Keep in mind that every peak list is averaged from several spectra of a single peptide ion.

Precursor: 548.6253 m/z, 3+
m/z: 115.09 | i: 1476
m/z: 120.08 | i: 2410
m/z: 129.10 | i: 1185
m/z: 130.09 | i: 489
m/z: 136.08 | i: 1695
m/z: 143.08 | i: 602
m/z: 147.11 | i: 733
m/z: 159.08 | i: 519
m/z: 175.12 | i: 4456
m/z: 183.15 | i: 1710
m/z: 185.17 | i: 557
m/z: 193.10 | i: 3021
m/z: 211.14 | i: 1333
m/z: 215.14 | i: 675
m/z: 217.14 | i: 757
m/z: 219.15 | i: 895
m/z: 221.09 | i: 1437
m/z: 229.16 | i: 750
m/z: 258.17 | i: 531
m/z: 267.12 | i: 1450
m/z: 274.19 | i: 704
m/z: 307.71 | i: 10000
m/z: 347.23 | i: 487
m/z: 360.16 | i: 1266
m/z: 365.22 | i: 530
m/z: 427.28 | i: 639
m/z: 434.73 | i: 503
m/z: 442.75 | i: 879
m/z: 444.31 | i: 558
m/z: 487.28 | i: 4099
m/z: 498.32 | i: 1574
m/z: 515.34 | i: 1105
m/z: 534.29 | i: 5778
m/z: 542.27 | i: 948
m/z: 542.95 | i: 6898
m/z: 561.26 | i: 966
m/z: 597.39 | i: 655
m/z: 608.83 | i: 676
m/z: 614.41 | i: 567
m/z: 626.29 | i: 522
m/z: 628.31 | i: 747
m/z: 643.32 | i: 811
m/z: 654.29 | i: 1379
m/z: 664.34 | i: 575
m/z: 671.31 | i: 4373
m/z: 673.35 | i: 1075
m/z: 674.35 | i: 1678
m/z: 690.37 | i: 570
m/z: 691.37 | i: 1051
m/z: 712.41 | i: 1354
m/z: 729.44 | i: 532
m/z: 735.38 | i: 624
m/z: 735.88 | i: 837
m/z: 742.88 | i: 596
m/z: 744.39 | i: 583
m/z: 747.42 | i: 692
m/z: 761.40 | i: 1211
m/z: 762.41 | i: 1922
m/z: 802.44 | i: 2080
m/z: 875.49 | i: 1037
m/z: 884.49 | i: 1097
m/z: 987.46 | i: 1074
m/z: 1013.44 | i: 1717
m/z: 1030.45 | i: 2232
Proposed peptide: [Carbamyl]-VRENEPFDVALRR, 0.99
Mods: carbamylation on the N-terminus; Formula: C70H114N24O22; Monoisotopic mass: 1642.8540 Da; Matched intensity: 57%; Cleavages seen: 10 of 12; Protein: Small ribosomal subunit protein bS21 (rpsU, P68679); Location: 6-18; Organism: Escherichia coli; Residues whose order the peaks leave open: P6-F7, L11-R12
What each peak is: a1 (115.09), F immonium (120.08), b1 (143.08), y1 (175.12), y4^2 (258.17), y5^2 (307.71), internal PFD (360.16), y6^2 (365.22), y3-NH3 (427.28), y3 (444.31), y8^2 (487.28), y4-NH3 (498.32), y4 (515.34), b4 (542.27), precursor-NH3^3 (542.95), y5-NH3 (597.39), y10^2 (608.83), y5 (614.41), a5 (643.32), b5-NH3 (654.29), y11-H2O^2 (664.34), b5 (671.31), y11^2 (673.35), y6-NH3 (712.41), y6 (729.44), b12^2 (735.38), b12^2 13C (735.88), y12-NH3^2 (742.88), b8-NH3 (1013.44), b8 (1030.45)

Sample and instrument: Sample source (organism): Escherichia coli. Fragmentation = HCD.